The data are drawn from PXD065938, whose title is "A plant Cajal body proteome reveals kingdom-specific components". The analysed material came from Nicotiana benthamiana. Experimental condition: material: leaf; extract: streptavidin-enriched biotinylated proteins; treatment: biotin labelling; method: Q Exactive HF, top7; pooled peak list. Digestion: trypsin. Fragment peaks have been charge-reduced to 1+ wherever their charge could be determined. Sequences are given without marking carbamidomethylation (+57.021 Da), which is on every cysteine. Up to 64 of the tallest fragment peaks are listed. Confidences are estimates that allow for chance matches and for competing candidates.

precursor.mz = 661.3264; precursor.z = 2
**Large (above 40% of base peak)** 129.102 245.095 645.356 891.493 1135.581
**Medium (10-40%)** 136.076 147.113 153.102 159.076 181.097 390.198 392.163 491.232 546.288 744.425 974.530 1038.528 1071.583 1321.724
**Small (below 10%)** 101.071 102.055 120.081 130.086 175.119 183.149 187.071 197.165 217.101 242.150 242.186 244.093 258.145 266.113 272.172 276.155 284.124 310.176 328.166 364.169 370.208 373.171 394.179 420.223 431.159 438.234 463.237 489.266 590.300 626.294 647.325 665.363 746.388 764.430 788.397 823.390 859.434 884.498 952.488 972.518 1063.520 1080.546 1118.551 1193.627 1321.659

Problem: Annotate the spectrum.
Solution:
147.113	y1
276.155	y2
390.198	y3
489.266	y4
546.288	y5
645.356	y6
744.425	y7
891.493	y8
1038.528	y9
1135.581	y10
187.071	b2
284.124	b3
431.159	b4
129.102	y1-H2O
130.086	y1-NH3
258.145	y2-H2O
373.171	y3-NH3
974.530	y9-CH4SO
1071.583	y10-CH4SO
1118.551	y10-NH3
266.113	b3-H2O
159.076	a2
217.101	internal PM[+15.9949]-CO
244.093	internal NE
245.095	internal PM[+15.9949]
370.208	internal VGVN
392.163	internal PM[+15.9949]F
394.179	internal M[+15.9949]FV
491.232	internal PM[+15.9949]FV
590.300	internal PM[+15.9949]FVV
647.325	internal PM[+15.9949]FVVG
102.055	imm(E)
120.081	imm(F)

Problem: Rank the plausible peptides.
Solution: DAPM[+15.9949]FVVGVNEK (99%)

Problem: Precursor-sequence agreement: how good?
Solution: We calculate m/z 661.3265, so the error is -0.1 ppm.

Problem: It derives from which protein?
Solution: Glyceraldehyde-3-phosphate dehydrogenase, cytosolic (GAPC, P09094, Nicotiana tabacum), residues 118 to 129 (shared; other genes: 10).

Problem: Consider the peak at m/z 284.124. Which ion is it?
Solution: The signal at m/z 284.124 is annotated b3: the first 3 residues (DAP), charge 1+.